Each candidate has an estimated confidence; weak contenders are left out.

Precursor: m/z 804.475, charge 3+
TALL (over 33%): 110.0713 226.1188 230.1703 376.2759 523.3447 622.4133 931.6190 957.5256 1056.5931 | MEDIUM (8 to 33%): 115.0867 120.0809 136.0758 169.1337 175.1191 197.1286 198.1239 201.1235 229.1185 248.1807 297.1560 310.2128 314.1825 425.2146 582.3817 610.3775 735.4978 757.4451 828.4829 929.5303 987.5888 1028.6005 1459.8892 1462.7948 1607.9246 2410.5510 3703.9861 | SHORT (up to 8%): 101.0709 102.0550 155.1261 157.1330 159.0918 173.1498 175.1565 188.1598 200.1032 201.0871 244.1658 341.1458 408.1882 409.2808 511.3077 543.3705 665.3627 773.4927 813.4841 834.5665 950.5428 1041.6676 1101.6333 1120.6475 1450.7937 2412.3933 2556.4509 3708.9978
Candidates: {"[TMT6plex]-PPSVFAEVPQAQPVLVFK[TMT6plex]": "99%"}
Modified residues: a TMT 6/10/11-plex tag on the N-terminus and a TMT 6/10/11-plex tag on K18; Formula: C110[13C]8H185N23[15N]2O28; Cleavages seen: 12 of 17; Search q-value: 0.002; From protein: Aspartate aminotransferase, cytoplasmic (GOT1, P17174); Location: 3-20; Organism: Homo sapiens; Observed mass: 2410.403 Da; Residues the ladder does not order: P1-S3, P9-Q12
Fragment assignments:
y1: 376.28
y2: 523.34
y3: 622.41
y4: 735.50
y5: 834.57
y6: 931.62
b3: 511.31
b4: 610.38
b5: 757.45
b6: 828.48
b7: 957.53
b8: 1056.59
b12-H2O: 1462.79
a4: 582.38
a7: 929.53
a8: 1028.60
internal-VP-CO: 169.13
internal-VP: 197.13
internal-PQ-CO: 198.12
internal-QA: 200.10
internal-AE: 201.09
internal-EV-CO: 201.12
internal-PQ: 226.12
internal-EV: 229.12
internal-PQA: 297.16
internal-PVL: 310.21
internal-PVLV: 409.28
internal-PQAQ: 425.21
Q immonium: 101.07
E immonium: 102.06
F immonium: 120.08
cleaved tag: 230.17

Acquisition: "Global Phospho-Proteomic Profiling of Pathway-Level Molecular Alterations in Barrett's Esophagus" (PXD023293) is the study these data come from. The sample material stems from Homo sapiens. Conditions of this sample: material: esophageal biopsy; multiplexed: Barrett's esophagus, paired adjacent normal and non-Barrett's control biopsies. The peptides come from proteins digested with trypsin. MS/MS acquired on Q Exactive HF-X. Note that fragments of known charge are reported as if singly charged.